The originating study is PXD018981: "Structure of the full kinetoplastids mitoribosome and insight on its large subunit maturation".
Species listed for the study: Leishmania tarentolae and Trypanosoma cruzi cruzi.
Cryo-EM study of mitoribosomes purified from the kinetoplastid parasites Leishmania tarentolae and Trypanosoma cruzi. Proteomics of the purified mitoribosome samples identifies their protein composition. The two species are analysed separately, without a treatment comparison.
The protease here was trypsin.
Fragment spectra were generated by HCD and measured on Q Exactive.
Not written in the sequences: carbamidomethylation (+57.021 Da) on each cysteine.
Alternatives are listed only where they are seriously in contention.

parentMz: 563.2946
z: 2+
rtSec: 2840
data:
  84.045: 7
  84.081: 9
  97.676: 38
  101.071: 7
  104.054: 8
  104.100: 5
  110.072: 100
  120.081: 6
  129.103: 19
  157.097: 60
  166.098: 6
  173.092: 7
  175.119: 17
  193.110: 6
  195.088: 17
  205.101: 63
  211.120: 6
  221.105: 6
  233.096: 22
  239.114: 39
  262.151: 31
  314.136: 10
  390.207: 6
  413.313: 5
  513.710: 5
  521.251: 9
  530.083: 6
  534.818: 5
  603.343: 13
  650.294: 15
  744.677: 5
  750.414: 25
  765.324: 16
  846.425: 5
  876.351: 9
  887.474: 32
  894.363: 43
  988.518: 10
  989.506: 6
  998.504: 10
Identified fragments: 175.119 = y1 +R, 262.151 = y2 +S, 603.343 = y5 +VLE, 750.414 = y6 +F, 887.474 = y7 +H, 988.518 = y8 +T, 239.114 = b2 +HT, 221.105 = b2-H2O, 846.425 = b7-H2O, 211.120 = a2, 84.045 = E-H2O immonium, 110.072 = H immonium, 120.081 = F immonium
Best candidate: HTHFVLESR
Certainty: 0.99
Other contenders: nothing close
Formula: C50H76N16O14
Calculated monoisotopic mass: 1124.5727 Da
Cleavages seen: 6 of 8
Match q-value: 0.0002
Precursor neutral mass: 1124.575 Da
Order not shown by the fragments: V5-E7